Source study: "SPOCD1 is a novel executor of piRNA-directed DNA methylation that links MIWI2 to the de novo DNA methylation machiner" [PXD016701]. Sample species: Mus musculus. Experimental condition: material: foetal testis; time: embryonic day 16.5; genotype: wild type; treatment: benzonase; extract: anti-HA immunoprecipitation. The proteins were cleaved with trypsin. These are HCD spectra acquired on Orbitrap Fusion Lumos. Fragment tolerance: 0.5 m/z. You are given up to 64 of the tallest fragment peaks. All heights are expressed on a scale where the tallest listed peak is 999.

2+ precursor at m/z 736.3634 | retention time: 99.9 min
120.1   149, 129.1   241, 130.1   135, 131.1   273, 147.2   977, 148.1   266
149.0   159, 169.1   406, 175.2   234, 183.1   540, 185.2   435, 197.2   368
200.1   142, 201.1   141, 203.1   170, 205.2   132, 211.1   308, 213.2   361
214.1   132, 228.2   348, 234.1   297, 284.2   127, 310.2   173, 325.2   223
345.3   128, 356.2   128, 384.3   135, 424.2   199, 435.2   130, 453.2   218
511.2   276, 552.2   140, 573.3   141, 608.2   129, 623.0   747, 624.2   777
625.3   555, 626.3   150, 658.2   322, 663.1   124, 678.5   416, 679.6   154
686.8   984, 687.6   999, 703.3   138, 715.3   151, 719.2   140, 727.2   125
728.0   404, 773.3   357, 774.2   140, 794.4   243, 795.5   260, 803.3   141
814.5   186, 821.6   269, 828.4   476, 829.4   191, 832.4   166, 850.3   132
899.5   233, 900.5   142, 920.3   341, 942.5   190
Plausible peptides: {"VPLNQFDFSW(kyn)SK": 0.90}
Modifications: oxidation to kynurenine on W10; Formula: C69H98N16O20; Calculated mass: 1470.7143 Da; Precursor error: -1.4 ppm; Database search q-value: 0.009; Protein: ATP-dependent RNA helicase DDX18 (Ddx18, Q8K363); Location: 536-547; Organism: Mus musculus; Order not fixed by the main ion series: N4-Q5, S9-W10
Assigned peaks:
120.1  F immonium
129.1  y1-18
147.2  y1
169.1  a2
197.2  b2
234.1  y2
310.2  b3
424.2  b4 or y3
511.2  y4
552.2  b5
658.2  y5
686.8  y11^2
727.2  p-18^2
773.3  y6
774.2  y6 isotope
814.5  b7
920.3  y7